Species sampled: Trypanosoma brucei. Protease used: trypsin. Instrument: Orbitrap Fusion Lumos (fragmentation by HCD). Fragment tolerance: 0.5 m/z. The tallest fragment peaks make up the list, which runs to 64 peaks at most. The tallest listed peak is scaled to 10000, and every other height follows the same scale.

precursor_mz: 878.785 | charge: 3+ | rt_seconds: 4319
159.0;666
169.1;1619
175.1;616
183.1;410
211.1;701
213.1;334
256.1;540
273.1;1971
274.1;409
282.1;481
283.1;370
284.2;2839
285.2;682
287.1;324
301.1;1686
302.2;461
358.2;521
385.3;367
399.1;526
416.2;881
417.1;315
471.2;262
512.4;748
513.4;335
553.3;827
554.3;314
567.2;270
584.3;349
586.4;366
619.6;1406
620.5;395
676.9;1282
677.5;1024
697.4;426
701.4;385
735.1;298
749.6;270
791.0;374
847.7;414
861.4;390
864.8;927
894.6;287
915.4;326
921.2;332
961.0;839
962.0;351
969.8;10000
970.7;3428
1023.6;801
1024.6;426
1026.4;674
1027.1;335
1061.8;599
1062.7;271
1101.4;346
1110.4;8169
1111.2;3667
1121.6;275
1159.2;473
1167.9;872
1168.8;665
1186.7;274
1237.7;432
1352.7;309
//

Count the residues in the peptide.
23 amino acid residues.

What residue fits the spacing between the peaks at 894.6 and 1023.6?
The gap comes to 129.0. The residue that fits is glutamate (E), residue mass 129.0.

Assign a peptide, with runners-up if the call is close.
{"NWDPAIPLFLDDVDEQGRPAPLR": "99%"}

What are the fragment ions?
mz,ion
969.8,y17^2
1110.4,y20^2
284.2,b2-17
273.1,a2
301.1,b2
619.6,y11^2
676.9,y12^2
864.8,y15^2
416.2,b3
1167.9,y21^2
553.3,y5
1023.6,y9
512.4,y9^2
159.0,W immonium
175.1,y1
1061.8,y19^2
1237.7,y11
697.4,b6
1024.6,y9 M+1
791.0,y14^2
385.3,y3
584.3,b5
921.2,y16^2
417.1,b3 M+1
554.3,y5 M+1
1352.7,y12
894.6,y8
1121.6,y10-17
567.2,b5-17

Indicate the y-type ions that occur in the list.
y1, y3, y5, y8, y9, y11, y12, y14, y15, y16, y17, y19, y20 and y21.

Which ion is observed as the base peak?
mz=969.8; ion=y17^2; description=the last 17 residues (PLFLDDVDEQGRPAPLR), charge 2+

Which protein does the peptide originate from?
Uncharacterized protein (Tb11.02.2250, Q385V2), residues 1404 to 1426.

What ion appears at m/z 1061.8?
The peak at m/z 1061.8 belongs to y19^2, i.e. the last 19 residues (AIPLFLDDVDEQGRPAPLR), charge 2+.